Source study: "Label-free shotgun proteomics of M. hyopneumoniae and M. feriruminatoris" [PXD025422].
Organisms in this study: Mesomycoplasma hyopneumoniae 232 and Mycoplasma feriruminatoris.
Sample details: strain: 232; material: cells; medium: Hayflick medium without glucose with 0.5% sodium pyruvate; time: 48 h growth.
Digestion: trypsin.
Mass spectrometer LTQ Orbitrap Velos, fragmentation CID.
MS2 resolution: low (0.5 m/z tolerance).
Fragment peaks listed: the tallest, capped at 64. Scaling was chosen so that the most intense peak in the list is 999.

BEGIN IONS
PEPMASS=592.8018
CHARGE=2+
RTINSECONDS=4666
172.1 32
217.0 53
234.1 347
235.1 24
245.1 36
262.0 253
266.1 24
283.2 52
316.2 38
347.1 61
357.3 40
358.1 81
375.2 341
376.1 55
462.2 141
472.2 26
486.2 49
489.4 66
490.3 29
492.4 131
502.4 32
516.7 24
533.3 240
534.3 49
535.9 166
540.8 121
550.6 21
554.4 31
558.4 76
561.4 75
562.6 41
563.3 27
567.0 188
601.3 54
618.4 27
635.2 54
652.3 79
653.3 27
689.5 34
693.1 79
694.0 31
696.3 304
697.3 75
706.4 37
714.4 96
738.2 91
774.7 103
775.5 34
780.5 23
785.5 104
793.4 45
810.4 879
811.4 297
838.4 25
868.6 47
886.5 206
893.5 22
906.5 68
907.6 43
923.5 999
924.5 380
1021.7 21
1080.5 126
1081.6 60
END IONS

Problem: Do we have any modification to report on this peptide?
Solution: Nope.

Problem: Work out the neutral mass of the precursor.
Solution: With 1.00728 as the proton mass, (m/z − 1.00728) × 2 = 1183.589 Da.

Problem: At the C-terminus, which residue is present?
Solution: Lysine, written K.

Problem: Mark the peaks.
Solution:
462.2	y4
533.3	y5
696.3	y6
810.4	y7
923.5	y8
535.9	y9^2
262.0	b2
375.2	b3
652.3	b5
838.4	b7
793.4	y7-17
906.5	y8-17
245.1	b2-17
357.3	b3-18
358.1	b3-17
472.2	b4-17
635.2	b5-17
706.4	b6-17
234.1	a2
376.1	b3+i
534.3	y5+i
653.3	b5+i
697.3	y6+i
811.4	y7+i
907.6	y8-17+i
924.5	y8+i

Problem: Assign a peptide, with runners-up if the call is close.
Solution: NFLNYADSLK
Probability correct: 0.99

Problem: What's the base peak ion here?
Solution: The annotation at m/z 923.5 is y8, which stands for the last 8 residues (LNYADSLK), charge 1+.

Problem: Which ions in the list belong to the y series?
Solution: y4, y5, y6, y7, y8 and y9.

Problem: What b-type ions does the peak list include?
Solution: b2, b3, b5 and b7.